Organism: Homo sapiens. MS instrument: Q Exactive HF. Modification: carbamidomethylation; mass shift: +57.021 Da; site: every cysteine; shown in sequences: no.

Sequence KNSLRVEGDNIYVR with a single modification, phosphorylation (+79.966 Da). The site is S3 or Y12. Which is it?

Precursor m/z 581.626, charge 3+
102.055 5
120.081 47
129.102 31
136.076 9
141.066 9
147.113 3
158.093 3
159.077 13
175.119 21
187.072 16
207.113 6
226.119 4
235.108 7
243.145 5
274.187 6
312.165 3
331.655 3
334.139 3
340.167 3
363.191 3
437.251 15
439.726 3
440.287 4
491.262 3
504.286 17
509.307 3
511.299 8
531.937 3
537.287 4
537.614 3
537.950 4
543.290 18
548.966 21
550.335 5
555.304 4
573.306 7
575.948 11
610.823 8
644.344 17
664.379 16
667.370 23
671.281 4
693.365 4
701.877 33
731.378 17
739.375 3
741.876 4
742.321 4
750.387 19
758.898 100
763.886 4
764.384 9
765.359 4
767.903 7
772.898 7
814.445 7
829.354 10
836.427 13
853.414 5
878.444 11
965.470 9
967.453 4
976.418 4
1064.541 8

Answer: S3 (KNS(+79.97)LRVEGDNIYVR). What is seen for y(3) at 437.251, y(5) at 664.379 and y(11)++ at 667.370 fits S3 and does not fit Y12.

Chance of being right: 99%
Identified fragments:
imm(E) 102.055
imm(Y) 136.076
y(1)-NH3 158.093
int. EG-CO 159.077
y(1) 175.119
int. EG 187.072
b(2)-NH3 226.119
b(2) 243.145
y(2) 274.187
b(3)-H3PO4 312.165
b(5)-NH3++ 331.655
b(5)++ 340.167
y(3) 437.251
b(9)-H3PO4++ 491.262
precursor-H3PO4+++ 548.966
y(4) 550.335
precursor-NH3+++ 575.948
y(10)++ 610.823
y(5) 664.379
y(11)++ 667.370
y(12)-H3PO4++ 701.877
y(13)-H3PO4++ 758.898
y(7) 836.427
y(8) 965.470
y(9) 1064.541